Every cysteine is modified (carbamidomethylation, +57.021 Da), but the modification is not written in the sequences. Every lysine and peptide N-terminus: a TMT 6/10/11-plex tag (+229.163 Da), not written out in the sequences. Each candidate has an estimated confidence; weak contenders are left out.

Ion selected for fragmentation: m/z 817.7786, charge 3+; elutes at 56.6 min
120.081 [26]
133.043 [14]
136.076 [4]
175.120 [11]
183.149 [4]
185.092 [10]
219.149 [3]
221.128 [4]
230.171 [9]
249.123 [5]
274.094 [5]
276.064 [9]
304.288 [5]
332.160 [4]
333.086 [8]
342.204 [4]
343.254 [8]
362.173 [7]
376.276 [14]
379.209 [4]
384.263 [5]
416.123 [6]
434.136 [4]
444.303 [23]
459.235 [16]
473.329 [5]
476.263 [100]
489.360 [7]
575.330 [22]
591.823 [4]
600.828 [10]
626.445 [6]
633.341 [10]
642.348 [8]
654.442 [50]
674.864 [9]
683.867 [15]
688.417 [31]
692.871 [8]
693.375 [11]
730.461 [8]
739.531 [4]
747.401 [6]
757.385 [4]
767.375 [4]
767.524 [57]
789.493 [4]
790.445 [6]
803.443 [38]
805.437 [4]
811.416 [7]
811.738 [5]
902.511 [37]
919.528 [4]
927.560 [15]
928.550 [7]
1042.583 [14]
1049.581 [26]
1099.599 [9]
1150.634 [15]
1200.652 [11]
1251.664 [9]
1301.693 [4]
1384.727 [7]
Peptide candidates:
1) LTPILCDGTTTFVDLVPGFR (almost certain, 99%)
Theoretical neutral mass: 2450.3082 Da
Precursor error: +2.3 ppm
Share of listed intensity explained: 74%
Backbone bonds with an ion: 17 of 19
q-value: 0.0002
Organism: Rattus norvegicus
Matched peaks:
120.081 [26] imm(F)
133.043 [14] imm(C(cam))
136.076 [4] n/a
175.120 [11] y1
183.149 [4] n/a
185.092 [10] n/a
219.149 [3] n/a
221.128 [4] int. TF-28
230.171 [9] whole tag
249.123 [5] int. TF
274.094 [5] n/a
276.064 [9] int. CD
304.288 [5] n/a
332.160 [4] n/a
333.086 [8] int. CDG
342.204 [4] n/a
343.254 [8] b1
362.173 [7] int. FVD
376.276 [14] n/a
379.209 [4] y3
384.263 [5] n/a
416.123 [6] n/a
434.136 [4] int. CDGT
444.303 [23] b2
459.235 [16] y4-17
473.329 [5] n/a
476.263 [100] y4
489.360 [7] n/a
575.330 [22] y5
591.823 [4] n/a
600.828 [10] n/a
626.445 [6] a4
633.341 [10] n/a
642.348 [8] n/a
654.442 [50] b4
674.864 [9] n/a
683.867 [15] n/a
688.417 [31] y6
692.871 [8] n/a
693.375 [11] n/a
730.461 [8] n/a
739.531 [4] a5
747.401 [6] n/a
757.385 [4] n/a
767.375 [4] n/a
767.524 [57] b5
789.493 [4] n/a
790.445 [6] n/a
803.443 [38] y7
805.437 [4] n/a
811.416 [7] n/a
811.738 [5] n/a
902.511 [37] y8
919.528 [4] n/a
927.560 [15] b6
928.550 [7] n/a
1042.583 [14] b7
1049.581 [26] y9
1099.599 [9] b8
1150.634 [15] y10
1200.652 [11] b9
1251.664 [9] y11
1301.693 [4] b10
1384.727 [7] b11-18

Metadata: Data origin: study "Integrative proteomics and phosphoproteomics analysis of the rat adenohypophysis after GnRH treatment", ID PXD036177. The sample derives from Rattus norvegicus. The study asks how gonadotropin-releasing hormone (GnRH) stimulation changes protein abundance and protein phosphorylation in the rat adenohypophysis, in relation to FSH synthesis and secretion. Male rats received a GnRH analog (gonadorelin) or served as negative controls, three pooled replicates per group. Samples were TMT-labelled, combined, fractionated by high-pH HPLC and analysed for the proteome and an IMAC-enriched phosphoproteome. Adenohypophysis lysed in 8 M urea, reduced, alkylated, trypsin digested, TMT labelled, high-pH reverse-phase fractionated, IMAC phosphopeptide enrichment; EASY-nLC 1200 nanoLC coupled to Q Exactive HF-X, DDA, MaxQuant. Sample details: material: adenohypophysis; multiplexed conditions: negative control and GnRH (gonadorelin) treated. Cleaved with trypsin. For these spectra the fragmentation method was HCD.